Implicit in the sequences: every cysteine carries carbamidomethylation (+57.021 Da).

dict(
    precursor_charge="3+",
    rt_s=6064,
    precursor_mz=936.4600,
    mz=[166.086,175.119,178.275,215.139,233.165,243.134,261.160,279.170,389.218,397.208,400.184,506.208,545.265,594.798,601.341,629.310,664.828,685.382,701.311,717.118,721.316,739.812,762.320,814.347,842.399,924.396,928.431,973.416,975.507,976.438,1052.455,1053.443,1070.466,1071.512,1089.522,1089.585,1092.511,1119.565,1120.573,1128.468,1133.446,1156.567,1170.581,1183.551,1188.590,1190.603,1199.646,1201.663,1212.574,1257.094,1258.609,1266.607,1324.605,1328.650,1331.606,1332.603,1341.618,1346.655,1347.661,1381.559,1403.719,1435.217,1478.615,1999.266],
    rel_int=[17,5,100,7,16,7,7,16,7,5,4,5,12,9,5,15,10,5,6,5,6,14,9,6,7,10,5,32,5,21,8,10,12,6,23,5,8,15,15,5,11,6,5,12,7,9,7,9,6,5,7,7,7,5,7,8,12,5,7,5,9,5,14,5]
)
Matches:
#1 FLQGTQADDLVSAIQQNANHFTELF: 0.90
Elemental formula: C125H187N33O41 | Mass error: +0.7 ppm | Intensity explained: 25% | Bonds covered: 9 of 24 | Protein's organism: Saccharomyces cerevisiae | Precursor neutral mass: 2806.358 Da | Specificity: one end was not made by the enzyme
Peak labels: 1089.522 is b_10 | 976.438 is b_9 | 166.086 is y_1 | 279.170 is y_2 | 233.165 is a_2 | 1092.511 is y_9 | 1332.603 is y_11-NH3+i | 1347.661 is b_13+i | 1331.606 is y_11-NH3 | 1188.590 is b_11 | 389.218 is b_3 | 261.160 is b_2 | 1071.512 is b_10-H2O | 1328.650 is b_13-H2O | 1346.655 is b_13 | 1170.581 is b_11-H2O

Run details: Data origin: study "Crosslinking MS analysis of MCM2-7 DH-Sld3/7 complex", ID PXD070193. Species of origin: Saccharomyces cerevisiae. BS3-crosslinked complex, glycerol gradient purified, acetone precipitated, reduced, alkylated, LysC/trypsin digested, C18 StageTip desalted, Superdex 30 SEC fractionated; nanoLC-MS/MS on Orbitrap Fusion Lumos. The sample: run type: fraction series; material: purified MCM2-7 double hexamer-Sld3/Sld7 protein complex; treatment: BS3 crosslinking; dose: 5 mM BS3; extract: tryptic peptides, size exclusion enriched crosslinked peptides; fraction: SEC fraction 7. The sample was digested using trypsin. Instrument used: Orbitrap Fusion Lumos.